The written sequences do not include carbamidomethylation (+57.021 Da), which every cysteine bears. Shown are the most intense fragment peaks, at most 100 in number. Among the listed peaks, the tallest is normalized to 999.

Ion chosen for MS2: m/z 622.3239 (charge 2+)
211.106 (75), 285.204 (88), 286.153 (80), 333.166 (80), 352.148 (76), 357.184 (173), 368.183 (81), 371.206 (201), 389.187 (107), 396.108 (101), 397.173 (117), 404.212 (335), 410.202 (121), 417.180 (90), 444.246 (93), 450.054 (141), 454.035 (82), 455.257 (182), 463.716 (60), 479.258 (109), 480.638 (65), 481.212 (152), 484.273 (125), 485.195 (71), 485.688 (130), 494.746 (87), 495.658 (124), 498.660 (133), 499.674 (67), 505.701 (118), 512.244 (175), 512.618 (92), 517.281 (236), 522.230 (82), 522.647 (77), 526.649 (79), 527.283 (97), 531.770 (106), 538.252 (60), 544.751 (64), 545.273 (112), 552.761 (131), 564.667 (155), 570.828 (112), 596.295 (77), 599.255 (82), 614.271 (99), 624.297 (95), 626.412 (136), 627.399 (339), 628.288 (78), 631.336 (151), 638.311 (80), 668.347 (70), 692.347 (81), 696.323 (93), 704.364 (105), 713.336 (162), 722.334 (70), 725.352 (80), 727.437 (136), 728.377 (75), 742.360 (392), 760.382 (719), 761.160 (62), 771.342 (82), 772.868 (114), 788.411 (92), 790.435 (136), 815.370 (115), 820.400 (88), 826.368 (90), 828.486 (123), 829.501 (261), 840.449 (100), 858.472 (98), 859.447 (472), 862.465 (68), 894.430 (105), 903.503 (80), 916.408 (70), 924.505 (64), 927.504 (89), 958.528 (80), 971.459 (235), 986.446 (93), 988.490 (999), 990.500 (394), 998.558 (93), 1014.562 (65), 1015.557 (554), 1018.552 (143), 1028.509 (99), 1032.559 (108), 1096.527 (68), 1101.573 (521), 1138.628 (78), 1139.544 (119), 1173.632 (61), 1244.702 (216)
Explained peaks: 404.212: y4 | 631.336: y6 | 760.382: y7 | 859.447: y8 | 988.490: y9 | 494.746: y9^2 | 1101.573: y10 | 484.273: b5 | 840.449: b8 | 742.360: y7-18 | 971.459: y9-17
Proposed sequence: AAIEVENLADAK
Chance of being right: 99%
Formula: C53H90N14O20 | Calculated monoisotopic mass: 1242.6456 Da | Error: -9.9 ppm | Intensity explained: 29% | Bond coverage: 6 of 11 | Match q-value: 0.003 | Order not fixed by the main ion series: N7-L8, A9-K12

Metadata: The protein sample was treated with trypsin for digestion. Note that the instrument was timsTOF Pro.